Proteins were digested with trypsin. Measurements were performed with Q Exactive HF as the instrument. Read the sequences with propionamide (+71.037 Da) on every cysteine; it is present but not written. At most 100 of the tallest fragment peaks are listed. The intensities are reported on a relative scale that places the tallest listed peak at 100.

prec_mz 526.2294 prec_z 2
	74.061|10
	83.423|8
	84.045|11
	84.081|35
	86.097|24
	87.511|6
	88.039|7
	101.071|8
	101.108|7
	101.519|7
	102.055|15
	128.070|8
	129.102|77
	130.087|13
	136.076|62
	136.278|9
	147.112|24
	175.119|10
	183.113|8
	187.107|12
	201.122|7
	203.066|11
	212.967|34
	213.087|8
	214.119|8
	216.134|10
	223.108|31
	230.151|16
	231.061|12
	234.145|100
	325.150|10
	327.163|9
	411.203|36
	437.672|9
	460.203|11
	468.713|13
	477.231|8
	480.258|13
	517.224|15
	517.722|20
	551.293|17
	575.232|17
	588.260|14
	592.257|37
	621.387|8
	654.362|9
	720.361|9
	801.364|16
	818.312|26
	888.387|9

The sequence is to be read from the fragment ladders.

The precursor ion (m/z 526.2294, charge 2+) has a neutral mass of 1050.444 Da.

y-ion ladder, read starting at the C-terminus, from H2O plus a proton (19.018):
y1 147.112: +128.094 = K
y2 234.145: +87.033 = S
y4 477.231: +243.086 = possibly D + Q, or E + N, or G + W (order not shown)
y5 592.257: +115.026 = D
y6 720.361: +128.104 = K
Delta (MH+ - last y): 331.09 = an open gap

Beginning at a proton (1.007), read the b ions from the N-terminus:
b2 231.061: +230.054 = maybe D + D
b4 460.203: +229.142 = possibly K + T (order not shown)
b5 575.232: +115.029 = D
b7 818.312: +243.080 = possibly D + Q, or E + N (order not shown)
What is left from the last b ion to MH+ less water: 215.13 = possibly K + S (order not shown)

Between the cleavages of b 231.061 and y 720.361, by the precursor mass: 101.04 = T

Combined: [230.054]TKD[243.080]SK. These steps give only the mass of each gap.

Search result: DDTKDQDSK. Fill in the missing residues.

230.054: DD, 230.054 by calculation
243.080: QD, 243.086 by calculation
Calculated mass 1050.447 Da; observed 1050.444 Da.

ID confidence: confident, 99%
Peak labels: 74.061 [imm(T)] | 84.045 [imm(Q-17)] | 84.081 [imm(K-17)] | 88.039 [a1] | 101.071 [imm(Q)] | 101.108 [imm(K)] | 129.102 [y1-18] | 130.087 [y1-17] | 147.112 [y1] | 203.066 [a2] | 216.134 [y2-18] | 230.151 [internal TK] | 231.061 [b2] | 234.145 [y2] | 411.203 [y7^2+] | 460.203 [b4] | 468.713 [y8^2+] | 477.231 [y4] | 517.224 [precursor-18^2+] | 517.722 [precursor-17^2+] | 575.232 [b5] | 592.257 [y5] | 720.361 [y6] | 818.312 [b7]